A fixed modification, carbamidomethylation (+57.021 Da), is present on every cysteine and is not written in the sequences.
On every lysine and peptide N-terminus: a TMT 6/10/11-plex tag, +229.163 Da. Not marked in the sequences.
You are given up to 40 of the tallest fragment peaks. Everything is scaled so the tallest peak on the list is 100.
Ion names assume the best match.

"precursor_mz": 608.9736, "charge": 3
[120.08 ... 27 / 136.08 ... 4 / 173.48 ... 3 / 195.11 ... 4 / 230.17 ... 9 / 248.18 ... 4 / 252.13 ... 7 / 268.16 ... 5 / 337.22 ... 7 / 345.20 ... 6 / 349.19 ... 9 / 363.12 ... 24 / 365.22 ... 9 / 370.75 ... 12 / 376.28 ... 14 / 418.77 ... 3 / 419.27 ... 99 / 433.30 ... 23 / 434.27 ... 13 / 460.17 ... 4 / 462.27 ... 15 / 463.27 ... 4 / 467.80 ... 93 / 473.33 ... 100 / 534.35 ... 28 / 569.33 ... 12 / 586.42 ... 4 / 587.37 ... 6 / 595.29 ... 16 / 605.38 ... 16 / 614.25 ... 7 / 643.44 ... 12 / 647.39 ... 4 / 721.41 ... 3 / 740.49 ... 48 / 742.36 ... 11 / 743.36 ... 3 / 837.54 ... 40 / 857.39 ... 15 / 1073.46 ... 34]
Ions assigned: 120.08 -> imm F | 136.08 -> imm Y | 230.17 -> whole tag | 345.20 -> b1 | 376.28 -> y1 | 433.30 -> y2 | 534.35 -> y3 | 587.37 -> y4-H2O | 595.29 -> b3 | 605.38 -> y4 | 742.36 -> b4 | 857.39 -> b5 | 1073.46 -> b7
Assignment: N[Deamidated]SYFDTDFATGK
Est. probability: 99%
Modified residues: deamidation on N1; Elemental formula: C77[13C]8H123N15[15N]2O27; Calculated monoisotopic mass: 1823.8983 Da; Explained intensity: 28%; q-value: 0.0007; Protein: Pherophorin domain-containing protein (CHLRE_09g409901v5, A0A2K3DFJ2); Taxon: Chlamydomonas reinhardtii; Precursor neutral mass: 1823.899 Da; Order not shown by the fragments: S2-Y3, T6-D7

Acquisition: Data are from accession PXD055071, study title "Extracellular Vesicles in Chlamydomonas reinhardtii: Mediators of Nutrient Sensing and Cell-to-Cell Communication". The material is from Chlamydomonas reinhardtii. Conditions of this sample: material: extracellular vesicles from culture medium. Protease for the digest: trypsin. Spectra from Orbitrap Fusion, fragmentation method HCD.